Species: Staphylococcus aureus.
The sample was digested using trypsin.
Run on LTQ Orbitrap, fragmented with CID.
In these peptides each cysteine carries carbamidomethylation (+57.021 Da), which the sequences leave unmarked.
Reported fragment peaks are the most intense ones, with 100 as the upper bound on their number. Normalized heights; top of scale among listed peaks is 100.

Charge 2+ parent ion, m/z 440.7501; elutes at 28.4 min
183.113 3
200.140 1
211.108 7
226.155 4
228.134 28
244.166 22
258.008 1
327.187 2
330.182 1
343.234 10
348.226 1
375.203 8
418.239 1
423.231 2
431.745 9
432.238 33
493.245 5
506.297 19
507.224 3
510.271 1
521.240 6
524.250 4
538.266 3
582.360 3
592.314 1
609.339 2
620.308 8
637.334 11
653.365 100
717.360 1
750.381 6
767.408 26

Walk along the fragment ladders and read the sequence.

The 2+ precursor ion, m/z 440.7501, has neutral mass 879.486 Da.

Start at 19.018 (water plus a proton) and follow the y series from the C-terminus:
y2 244.166: +225.148 = maybe K + P; order not shown
y3 343.234: +99.068 = V
y4 506.297: +163.063 = Y
y5 653.365: +147.068 = F
y6 767.408: +114.043 = N
Delta mass, final y ion to intact peptide (MH+): 113.08 = L/I

Reading from the N-terminal end, the b series starts at a proton (1.007):
b2 228.134: +227.127 = maybe A + R, or L/I + N, or Q + V; order not shown
b3 375.203: +147.069 = F
b4 538.266: +163.063 = Y
b5 637.334: +99.068 = V
Beyond the last b ion, up to the whole peptide (MH+, less water): 225.15 = maybe K + P; order not shown

Putting the steps together: LNFYV[225.148]. This is not a full sequence. I and L are not distinguished.

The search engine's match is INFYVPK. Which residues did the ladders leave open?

PK weighs 225.148, for the gap of 225.148.
Its calculated mass is 879.485 Da, and the precursor gives 879.486.

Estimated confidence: very high, 99%
Fragment ions: {"200.140": "a2", "211.108": "b2-NH3", "226.155": "y2-H2O", "228.134": "b2", "244.166": "y2", "327.187": "y5(2+)", "343.234": "y3", "375.203": "b3", "431.745": "p-H2O(2+)", "432.238": "p-NH3(2+)", "506.297": "y4", "510.271": "a4", "521.240": "b4-NH3", "524.250": "NFYV internal", "538.266": "b4", "609.339": "a5", "620.308": "b5-NH3", "637.334": "b5", "653.365": "y5", "717.360": "b6-NH3", "750.381": "y6-NH3", "767.408": "y6"}